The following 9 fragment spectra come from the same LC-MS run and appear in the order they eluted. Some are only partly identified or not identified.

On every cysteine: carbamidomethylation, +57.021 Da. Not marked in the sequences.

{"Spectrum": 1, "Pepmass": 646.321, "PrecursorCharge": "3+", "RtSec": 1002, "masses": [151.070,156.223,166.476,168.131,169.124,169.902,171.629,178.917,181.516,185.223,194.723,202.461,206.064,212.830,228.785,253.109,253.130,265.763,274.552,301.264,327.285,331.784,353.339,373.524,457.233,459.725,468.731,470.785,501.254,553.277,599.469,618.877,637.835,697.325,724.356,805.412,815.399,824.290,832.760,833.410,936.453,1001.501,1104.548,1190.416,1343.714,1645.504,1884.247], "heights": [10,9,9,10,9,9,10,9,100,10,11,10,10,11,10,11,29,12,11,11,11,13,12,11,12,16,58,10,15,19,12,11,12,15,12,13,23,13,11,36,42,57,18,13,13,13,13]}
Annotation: 253.130 (y2), 459.725 (y10-H2O++), 468.731 (y10++), 501.254 (b11++), 697.325 (y7), 805.412 (a9), 815.399 (b9-H2O), 833.410 (b9), 936.453 (y10), 1001.501 (b11), 1104.548 (y12)
Top hit: RGTSSVSASPAPAAATNGTPH [60%]

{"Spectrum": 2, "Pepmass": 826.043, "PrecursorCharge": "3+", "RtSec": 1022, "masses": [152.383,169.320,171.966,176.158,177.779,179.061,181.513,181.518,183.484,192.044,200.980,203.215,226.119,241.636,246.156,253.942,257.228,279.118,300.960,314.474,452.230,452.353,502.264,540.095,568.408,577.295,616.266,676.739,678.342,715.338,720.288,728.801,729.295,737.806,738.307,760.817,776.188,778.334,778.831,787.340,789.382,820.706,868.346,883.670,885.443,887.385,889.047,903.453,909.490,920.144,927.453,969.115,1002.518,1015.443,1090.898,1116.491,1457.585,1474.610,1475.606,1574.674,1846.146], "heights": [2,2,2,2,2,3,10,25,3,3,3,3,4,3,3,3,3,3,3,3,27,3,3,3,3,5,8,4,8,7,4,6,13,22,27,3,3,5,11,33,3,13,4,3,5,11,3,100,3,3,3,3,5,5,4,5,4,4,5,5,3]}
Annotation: 226.119 (internal-PQ), 452.230 (y9++), 502.264 (y5-H2O), 577.295 (y6), 616.266 (b5), 678.342 (y7), 715.338 (b6), 728.801 (b13-H2O++), 729.295 (b13-NH3++), 737.806 (b13++), 738.307 (b13++ M+1), 778.334 (b14-H2O++), 778.831 (b14-NH3++), 787.340 (b14++), 885.443 (y9-H2O), 887.385 (b8), 903.453 (y9), 1002.518 (y10), 1015.443 (b9), 1116.491 (b10), 1457.585 (b13-NH3), 1474.610 (b13), 1475.606 (b13 M+1)
Top hit: QRESDVGDQTDNEVPQTGQTGSK [90%]

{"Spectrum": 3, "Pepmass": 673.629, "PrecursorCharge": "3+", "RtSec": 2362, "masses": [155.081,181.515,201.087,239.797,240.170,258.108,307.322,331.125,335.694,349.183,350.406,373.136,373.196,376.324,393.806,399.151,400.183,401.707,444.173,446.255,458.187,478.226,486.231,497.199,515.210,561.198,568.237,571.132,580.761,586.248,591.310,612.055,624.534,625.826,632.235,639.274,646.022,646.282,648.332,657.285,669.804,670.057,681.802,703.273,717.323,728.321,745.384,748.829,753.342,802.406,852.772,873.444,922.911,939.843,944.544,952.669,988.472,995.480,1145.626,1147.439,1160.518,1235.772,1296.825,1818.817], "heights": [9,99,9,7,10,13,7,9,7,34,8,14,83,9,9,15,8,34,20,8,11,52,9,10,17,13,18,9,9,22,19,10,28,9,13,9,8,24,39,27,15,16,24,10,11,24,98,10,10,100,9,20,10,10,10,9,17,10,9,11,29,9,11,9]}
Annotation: 155.081 (internal-GP), 201.087 (internal-AE), 258.108 (b3), 349.183 (y3), 373.136 (b4), 373.196 (y7++), 401.707 (y8++), 444.173 (b5), 478.226 (y4), 497.199 (b6-H2O), 515.210 (b6), 568.237 (b7-H2O), 580.761 (y12++), 586.248 (b7), 591.310 (y5), 639.274 (b8-H2O), 646.282 (y13++), 648.332 (y6), 657.285 (b8), 681.802 (y14++), 717.323 (y15++), 728.321 (b9), 745.384 (y7), 802.406 (y8), 873.444 (y9), 988.472 (y10), 1160.518 (y12)
Top hit: GAEDAAAAAMGDDAGPGIESSR [99%]

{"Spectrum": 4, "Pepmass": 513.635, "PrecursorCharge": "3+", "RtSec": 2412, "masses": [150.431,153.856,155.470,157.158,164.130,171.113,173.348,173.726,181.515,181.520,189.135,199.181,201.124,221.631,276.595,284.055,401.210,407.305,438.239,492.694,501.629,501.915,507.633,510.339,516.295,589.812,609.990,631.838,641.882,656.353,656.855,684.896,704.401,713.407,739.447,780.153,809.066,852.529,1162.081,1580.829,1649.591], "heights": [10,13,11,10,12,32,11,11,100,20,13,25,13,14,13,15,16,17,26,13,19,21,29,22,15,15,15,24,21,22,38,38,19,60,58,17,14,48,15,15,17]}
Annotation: 171.113 (b2), 507.633 (prec-H2O+++), 510.339 (y4), 631.838 (b13-NH3++), 684.896 (y13++), 704.401 (y14-H2O++), 713.407 (y14++), 739.447 (y6), 852.529 (y7)
Top hit: LGSTGGTLLTQHLLK [90%]

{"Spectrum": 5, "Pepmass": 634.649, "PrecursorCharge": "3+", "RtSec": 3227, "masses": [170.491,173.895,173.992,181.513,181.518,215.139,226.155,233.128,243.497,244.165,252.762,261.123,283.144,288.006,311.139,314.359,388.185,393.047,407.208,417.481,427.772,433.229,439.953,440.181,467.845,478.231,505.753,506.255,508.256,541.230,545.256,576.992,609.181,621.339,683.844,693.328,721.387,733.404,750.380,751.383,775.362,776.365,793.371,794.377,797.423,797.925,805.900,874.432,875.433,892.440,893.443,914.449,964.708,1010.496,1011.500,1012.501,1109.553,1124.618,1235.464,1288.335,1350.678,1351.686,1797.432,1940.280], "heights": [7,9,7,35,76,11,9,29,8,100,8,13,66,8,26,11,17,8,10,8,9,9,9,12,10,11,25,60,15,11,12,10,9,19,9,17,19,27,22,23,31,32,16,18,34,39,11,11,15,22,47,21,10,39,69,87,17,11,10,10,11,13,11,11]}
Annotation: 388.185 (b7-H2O++), 407.208 (y3), 505.753 (y8++), 508.256 (y4), 545.256 (b5), 621.339 (y5), 750.380 (y6), 775.362 (b7-H2O), 793.371 (b7), 874.432 (b8-H2O), 892.440 (b8), 1010.496 (y8)
Top hit: KEDATFTVPYELTMTR [90%]

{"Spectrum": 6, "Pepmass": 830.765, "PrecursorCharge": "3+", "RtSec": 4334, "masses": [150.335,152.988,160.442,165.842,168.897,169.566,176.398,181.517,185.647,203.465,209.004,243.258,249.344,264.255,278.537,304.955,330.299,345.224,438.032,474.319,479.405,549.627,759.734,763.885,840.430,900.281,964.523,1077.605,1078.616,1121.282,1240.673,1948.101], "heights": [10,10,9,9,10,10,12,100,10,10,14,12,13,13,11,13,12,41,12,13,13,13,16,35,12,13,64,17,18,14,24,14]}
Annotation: 345.224 (y3), 763.885 (b12++), 964.523 (y8), 1077.605 (y9), 1078.616 (y9 M+1), 1240.673 (y10)
Top hit: VDIEKLDYHHYLPIFFDGIR [60%]

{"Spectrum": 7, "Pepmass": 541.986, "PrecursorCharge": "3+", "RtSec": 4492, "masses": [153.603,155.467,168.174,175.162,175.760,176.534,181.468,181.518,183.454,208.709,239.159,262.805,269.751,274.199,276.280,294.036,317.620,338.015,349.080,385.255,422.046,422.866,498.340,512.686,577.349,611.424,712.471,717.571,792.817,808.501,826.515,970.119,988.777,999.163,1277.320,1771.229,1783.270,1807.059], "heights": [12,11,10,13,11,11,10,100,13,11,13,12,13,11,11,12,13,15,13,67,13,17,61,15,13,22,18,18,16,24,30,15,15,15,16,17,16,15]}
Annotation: 385.255 (y3), 498.340 (y4), 611.424 (y5), 712.471 (y6), 808.501 (y7-H2O), 826.515 (y7)
Top hit: LGDASLAAVNTLLPIR [90%]

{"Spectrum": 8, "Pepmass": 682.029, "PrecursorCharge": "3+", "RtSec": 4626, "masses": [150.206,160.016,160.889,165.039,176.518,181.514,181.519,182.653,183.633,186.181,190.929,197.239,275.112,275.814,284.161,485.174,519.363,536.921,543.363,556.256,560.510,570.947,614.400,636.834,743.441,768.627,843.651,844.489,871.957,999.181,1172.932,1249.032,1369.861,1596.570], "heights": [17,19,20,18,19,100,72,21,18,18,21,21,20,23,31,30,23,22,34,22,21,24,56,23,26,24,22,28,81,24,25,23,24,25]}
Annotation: 284.161 (b3-H2O), 543.363 (y5), 614.400 (y6), 743.441 (y7), 844.489 (y8), 871.957 (y18++)
Top hit: STIPGSGVMLDAATEAAIIAR [90%]

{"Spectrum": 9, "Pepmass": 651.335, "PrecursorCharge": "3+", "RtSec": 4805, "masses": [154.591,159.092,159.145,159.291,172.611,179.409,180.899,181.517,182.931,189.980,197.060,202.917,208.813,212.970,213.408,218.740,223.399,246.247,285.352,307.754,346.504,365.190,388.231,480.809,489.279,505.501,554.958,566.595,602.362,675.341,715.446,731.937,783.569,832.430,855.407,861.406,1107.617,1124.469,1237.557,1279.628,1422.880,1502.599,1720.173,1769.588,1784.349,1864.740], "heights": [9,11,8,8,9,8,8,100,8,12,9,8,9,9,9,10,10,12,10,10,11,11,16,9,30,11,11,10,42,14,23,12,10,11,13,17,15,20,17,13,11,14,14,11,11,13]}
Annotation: 388.231 (y4), 489.279 (y5), 602.362 (y6), 715.446 (y7), 1124.469 (b12), 1237.557 (b13)
Top hit: GCVGGSSGALYDILLTAAAR [90%]

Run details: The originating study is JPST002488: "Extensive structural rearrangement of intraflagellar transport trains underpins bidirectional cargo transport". Source organism: Chlamydomonas reinhardtii. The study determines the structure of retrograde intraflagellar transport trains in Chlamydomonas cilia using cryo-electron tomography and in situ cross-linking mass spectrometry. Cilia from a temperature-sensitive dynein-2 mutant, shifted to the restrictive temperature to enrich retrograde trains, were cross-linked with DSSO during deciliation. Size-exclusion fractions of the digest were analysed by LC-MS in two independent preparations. Sample details: strain: CC-4422 (dhc1b-3, mt+); genotype: dhc1b-3 temperature-sensitive dynein-2 heavy chain mutant; material: cilia; treatment: 34 °C for 10 hours, in situ DSSO cross-linking; medium: Tris-acetate-phosphate (TAP); extract: DSSO cross-linked peptides, size exclusion chromatography fraction; fraction: SEC C4. The digest was prepared with trypsin. Acquisition was done on Orbitrap Eclipse.